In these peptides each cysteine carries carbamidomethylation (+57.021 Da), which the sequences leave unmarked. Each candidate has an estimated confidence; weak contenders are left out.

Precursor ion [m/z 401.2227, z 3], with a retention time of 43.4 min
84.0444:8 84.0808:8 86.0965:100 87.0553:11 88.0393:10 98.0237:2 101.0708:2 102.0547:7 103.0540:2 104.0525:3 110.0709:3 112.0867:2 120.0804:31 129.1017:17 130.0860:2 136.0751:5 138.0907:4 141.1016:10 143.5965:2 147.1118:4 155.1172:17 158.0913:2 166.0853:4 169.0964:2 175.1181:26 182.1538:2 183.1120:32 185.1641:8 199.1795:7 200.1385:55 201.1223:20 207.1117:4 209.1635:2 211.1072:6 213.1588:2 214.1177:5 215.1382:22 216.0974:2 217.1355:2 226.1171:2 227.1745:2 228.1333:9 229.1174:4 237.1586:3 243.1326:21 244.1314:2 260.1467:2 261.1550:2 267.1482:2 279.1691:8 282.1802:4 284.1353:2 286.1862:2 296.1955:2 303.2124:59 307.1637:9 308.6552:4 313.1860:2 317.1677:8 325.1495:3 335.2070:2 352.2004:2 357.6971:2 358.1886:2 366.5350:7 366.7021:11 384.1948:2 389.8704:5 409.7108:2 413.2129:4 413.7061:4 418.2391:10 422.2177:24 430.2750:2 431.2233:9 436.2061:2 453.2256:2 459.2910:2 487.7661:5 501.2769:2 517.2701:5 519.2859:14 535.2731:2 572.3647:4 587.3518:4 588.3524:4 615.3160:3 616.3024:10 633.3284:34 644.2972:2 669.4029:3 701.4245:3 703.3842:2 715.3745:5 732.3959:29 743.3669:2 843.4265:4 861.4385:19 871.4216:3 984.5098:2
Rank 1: NLIEVNTDKR (almost certain, 99%)
Mods: none
Molecular formula: C50H88N16O18
Matched intensity: 68%
Bond coverage: 8 of 9
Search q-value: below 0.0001
Observed mass: 1200.646 Da
Order not shown by the fragments: N1-L2
Fragment matches:
175.1181 y1
303.2124 y2
418.2391 y3
519.2859 y4
260.1467 y4²⁺
633.3284 y5
317.1677 y5²⁺
732.3959 y6
366.7021 y6²⁺
861.4385 y7
431.2233 y7²⁺
487.7661 y8²⁺
228.1333 b2
158.0913 y1-NH3
286.1862 y2-NH3
143.5965 y2-NH3²⁺
501.2769 y4-H2O
615.3160 y5-H2O
616.3024 y5-NH3
308.6552 y5-NH3²⁺
715.3745 y6-NH3
357.6971 y6-H2O²⁺
358.1886 y6-NH3²⁺
843.4265 y7-H2O
422.2177 y7-H2O²⁺
211.1072 b2-NH3
87.0553 a1
200.1385 a2
199.1795 int. LI-CO
201.1223 int. EV-CO
214.1177 int. VN
215.1382 int. IE-CO
216.0974 int. NT
227.1745 int. LI
229.1174 int. EV
243.1326 int. IE
84.0444 imm E-H2O
84.0808 imm K-NH3
86.0965 imm L/I
88.0393 imm D
102.0547 imm E
112.0867 imm R-NH3

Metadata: The analysed material came from Mytilus edulis. Proteins were proteolysed with trypsin. MS/MS acquired on Q Exactive.